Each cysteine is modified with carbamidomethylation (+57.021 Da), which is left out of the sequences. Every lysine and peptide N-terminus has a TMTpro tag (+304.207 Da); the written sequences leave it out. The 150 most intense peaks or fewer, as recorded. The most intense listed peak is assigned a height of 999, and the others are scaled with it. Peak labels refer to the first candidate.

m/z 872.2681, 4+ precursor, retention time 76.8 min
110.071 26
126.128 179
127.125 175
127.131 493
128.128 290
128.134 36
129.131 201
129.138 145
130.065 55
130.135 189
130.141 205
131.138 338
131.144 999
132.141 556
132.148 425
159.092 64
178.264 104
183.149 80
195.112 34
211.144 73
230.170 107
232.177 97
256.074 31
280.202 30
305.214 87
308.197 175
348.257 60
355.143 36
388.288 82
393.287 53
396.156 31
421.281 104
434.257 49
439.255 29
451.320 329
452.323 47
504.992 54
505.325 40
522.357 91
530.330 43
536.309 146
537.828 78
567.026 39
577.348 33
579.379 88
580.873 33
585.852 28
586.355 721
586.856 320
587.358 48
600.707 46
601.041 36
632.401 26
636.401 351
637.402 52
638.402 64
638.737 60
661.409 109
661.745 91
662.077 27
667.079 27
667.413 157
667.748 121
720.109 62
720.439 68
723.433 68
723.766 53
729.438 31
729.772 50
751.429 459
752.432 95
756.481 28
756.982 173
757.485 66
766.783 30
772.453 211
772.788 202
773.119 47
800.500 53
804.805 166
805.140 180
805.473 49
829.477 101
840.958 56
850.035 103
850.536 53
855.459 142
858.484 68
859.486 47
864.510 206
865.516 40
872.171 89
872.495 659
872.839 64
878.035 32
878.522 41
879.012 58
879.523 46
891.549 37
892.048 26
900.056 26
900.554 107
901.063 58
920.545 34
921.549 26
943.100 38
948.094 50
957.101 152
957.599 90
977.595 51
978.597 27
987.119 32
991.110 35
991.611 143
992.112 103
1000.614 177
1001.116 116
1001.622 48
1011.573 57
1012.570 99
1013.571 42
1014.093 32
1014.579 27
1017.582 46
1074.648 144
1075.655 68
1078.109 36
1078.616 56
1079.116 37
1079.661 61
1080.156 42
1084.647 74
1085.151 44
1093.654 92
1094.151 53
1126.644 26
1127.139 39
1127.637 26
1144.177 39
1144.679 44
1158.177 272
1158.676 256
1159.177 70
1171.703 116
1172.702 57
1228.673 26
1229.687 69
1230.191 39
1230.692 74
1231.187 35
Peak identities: 451.320 y1+, 522.357 y2+, 579.379 y3+, 636.401 y4+, 751.429 y5+, 864.510 y6+, 977.595 y7+, 1074.648 y8+, 537.828 y8++, 1171.703 y9+, 586.355 y9++, 434.257 b1+, 756.982 b5++, 504.992 b5+++, 800.500 b6++, 850.035 b7++, 567.026 b7+++, 900.554 b8++, 600.707 b8+++, 957.101 b9++, 638.402 b9+++, 1000.614 b10++, 667.413 b10+++, 1093.654 b11++, 729.438 b11+++, 1158.177 b12++, 772.453 b12+++, 804.805 b13+++, 577.348 y9-H2O++, 891.549 b8-H2O++, 948.094 b9-H2O++, 991.611 b10-H2O++, 1084.647 b11-H2O++, 183.149 int. PL-CO, 195.112 int. PP, 211.144 int. PL, 308.197 int. PPL, 421.281 int. PPLI, 439.255 int. PLID, 536.309 int. PPLID, 159.092 imm(W), 305.214 tag ion, 126.128 reporter, 127.125 reporter, 127.131 reporter, 128.128 reporter, 128.134 reporter, 129.131 reporter, 129.138 reporter, 130.135 reporter, 130.141 reporter, 131.138 reporter, 131.144 reporter, 132.141 reporter, 132.148 reporter, 452.323 y1+ M+1, 505.325 b5+++ M+1, 586.856 y9++ M+1, 587.358 y9++ M+2, 601.041 b8+++ M+1, 637.402 y4+ M+1, 638.737 b9+++ M+1, 667.748 b10+++ M+1, 729.772 b11+++ M+1, 752.432 y5+ M+1, 757.485 b5++ M+1, 772.788 b12+++ M+1, 773.119 b12+++ M+2, 805.140 b13+++ M+1, 805.473 b13+++ M+2, 850.536 b7++ M+1, 865.516 y6+ M+1, 892.048 b8-H2O++ M+1, 901.063 b8++ M+1, 957.599 b9++ M+1, 978.597 y7+ M+1, 992.112 b10-H2O++ M+1, 1001.116 b10++ M+1, 1001.622 b10++ M+2, 1075.655 y8+ M+1, 1085.151 b11-H2O++ M+1, 1094.151 b11++ M+1, 1158.676 b12++ M+1, 1159.177 b12++ M+2, 1172.702 y9+ M+1
Candidate: EVKKDSVTLSWEPPLIDGGAK
Match probability: 0.99
Other candidates: none found
Modifications: only the fixed ones; Theoretical neutral mass: 3485.0287 Da; Explained intensity: 76%; From protein: Titin (Ttn, A2ASS6); Position in protein: 26998-27018; Protein's organism: Mus musculus; Measured neutral mass: 3485.043 Da; Order taken from the database: V2-D5

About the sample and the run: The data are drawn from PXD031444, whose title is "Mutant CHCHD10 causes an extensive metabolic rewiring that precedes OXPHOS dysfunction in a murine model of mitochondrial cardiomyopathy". In terms of species, the sample is from Mus musculus. Recorded for this sample: material: heart. The peptides come from proteins digested with trypsin. The spectra come from Orbitrap Fusion Lumos, and fragmentation was by HCD.